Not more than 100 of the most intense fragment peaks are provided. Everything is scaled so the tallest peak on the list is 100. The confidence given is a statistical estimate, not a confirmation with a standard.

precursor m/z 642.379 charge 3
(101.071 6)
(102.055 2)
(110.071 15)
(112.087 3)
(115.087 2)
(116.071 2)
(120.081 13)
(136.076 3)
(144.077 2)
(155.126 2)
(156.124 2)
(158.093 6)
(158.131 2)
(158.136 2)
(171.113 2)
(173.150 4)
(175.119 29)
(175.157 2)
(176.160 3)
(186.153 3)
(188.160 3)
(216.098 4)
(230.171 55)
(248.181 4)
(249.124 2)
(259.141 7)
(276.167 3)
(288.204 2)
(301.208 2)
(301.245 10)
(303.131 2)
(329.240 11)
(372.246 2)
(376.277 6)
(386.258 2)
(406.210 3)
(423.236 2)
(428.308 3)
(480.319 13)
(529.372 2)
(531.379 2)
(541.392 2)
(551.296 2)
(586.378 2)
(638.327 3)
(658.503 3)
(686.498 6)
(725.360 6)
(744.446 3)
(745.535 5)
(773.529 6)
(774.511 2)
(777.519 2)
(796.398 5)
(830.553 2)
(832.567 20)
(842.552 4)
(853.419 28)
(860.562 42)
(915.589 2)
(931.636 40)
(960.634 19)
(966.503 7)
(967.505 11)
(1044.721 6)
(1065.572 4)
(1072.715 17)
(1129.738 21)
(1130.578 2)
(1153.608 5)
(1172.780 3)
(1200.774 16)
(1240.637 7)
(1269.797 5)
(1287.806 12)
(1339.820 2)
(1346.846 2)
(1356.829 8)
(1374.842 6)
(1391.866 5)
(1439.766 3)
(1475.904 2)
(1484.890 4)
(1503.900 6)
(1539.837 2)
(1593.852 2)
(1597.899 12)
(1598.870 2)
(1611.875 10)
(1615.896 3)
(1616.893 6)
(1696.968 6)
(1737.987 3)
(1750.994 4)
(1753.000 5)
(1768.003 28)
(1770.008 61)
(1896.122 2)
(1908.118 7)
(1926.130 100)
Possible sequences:
#1 [TMT6plex]-VK[TMT6plex]SSVIGASSQFTR (very high)
PTMs: a TMT 6/10/11-plex tag on the N-terminus and a TMT 6/10/11-plex tag on K2 | Chemical formula: C79[13C]8H147N21[15N]2O25 | Intensity explained: 48% | Cleavages seen: 13 of 13 | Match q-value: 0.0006 | Protein match: Phosducin-like protein (PDCL, Q13371) | Residues: 217-230 | Protein's organism: Homo sapiens | Precursor neutral mass: 1924.115 Da
Fragment matches: 230.17: cleaved tag, 860.56: b4, 175.12: y1, 853.42: y8, 1129.74: b7, 832.57: a4, 1072.72: b6, 1200.77: b8, 120.08: Imm-F, 480.32: b5²⁺, 1287.81: b9, 329.24: b1, 301.25: a1, 1356.83: b10-H2O, 259.14: y2-NH3, 966.50: y9, 773.53: b3, 686.50: b2, 158.09: y1-NH3, 1374.84: b10, 725.36: y6, 1044.72: a6, 101.07: Imm-Q, 745.54: a3, 796.40: y7, 1269.80: b9-H2O, 1484.89: b11-H2O, 1065.57: y10, 216.10: GAS internal, 842.55: b4-H2O, 406.21: y3-NH3, 658.50: a2, 1172.78: a8, 112.09: Imm-R-NH3, 276.17: y2, 638.33: y5, 1346.85: a10, 423.24: y3, 551.30: y4, 303.13: SSQ internal

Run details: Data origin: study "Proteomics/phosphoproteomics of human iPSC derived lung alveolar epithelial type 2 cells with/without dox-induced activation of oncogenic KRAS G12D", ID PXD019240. Sample source (organism): Homo sapiens. The sample: strain: iPSC line with NKX2-1 GFP and SFTPC tdTomato reporters; material: iPSC-derived alveolar epithelial type 2 cells; genotype: doxycycline-inducible KRAS G12D in AAVS1; extract: whole proteome; tmt mix: doxycycline vs vehicle. Digestion was done with trypsin. The measurements were made on Q Exactive HF-X. Peaks come from MaxQuant's processed lists, in which most multiply charged fragments are given as 1+.